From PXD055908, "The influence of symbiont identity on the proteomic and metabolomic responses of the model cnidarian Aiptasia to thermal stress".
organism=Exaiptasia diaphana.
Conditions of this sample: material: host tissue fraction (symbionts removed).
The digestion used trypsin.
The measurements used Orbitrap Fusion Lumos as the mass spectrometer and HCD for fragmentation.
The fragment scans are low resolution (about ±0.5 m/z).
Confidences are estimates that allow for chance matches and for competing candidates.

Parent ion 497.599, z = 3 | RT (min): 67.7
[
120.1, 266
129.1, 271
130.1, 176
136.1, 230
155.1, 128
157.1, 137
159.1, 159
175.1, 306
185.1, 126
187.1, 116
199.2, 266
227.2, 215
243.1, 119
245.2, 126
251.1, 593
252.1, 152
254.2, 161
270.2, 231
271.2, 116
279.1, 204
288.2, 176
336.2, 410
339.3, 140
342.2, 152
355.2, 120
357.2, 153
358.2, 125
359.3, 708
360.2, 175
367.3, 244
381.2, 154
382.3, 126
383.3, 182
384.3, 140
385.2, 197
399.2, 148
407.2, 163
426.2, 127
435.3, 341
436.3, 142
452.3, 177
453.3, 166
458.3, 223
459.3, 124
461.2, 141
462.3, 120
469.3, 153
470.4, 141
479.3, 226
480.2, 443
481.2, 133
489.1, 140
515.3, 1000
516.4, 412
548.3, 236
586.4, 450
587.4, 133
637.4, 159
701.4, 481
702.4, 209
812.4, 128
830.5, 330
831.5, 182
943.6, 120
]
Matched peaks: imm Y 136.1 | y1 175.1 | a2 251.1 | y2-18 270.2 | b2 279.1 | y2 288.2 | b3 336.2 | y3-17 or y7-18(2+) 342.2 | y3 359.3 | y3 M+1 360.2 | b4 435.3 | y4 458.3 | y5 515.3 | y5 M+1 516.4 | b5 548.3 | y6 586.4 | y6 M+1 587.4 | y7 701.4 | y7 M+1 702.4 | y8 830.5 | y8 M+1 831.5 | y9 943.6
Candidates:
#1 DYGVLLEDAGVALR (high, 99%)
Modified residues: none
Elemental formula: C66H107N17O22
Theoretical neutral mass: 1489.7777 Da
Share of listed intensity explained: 51%
Bonds covered: 12 of 13
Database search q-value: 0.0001
Measured neutral mass: 1489.775 Da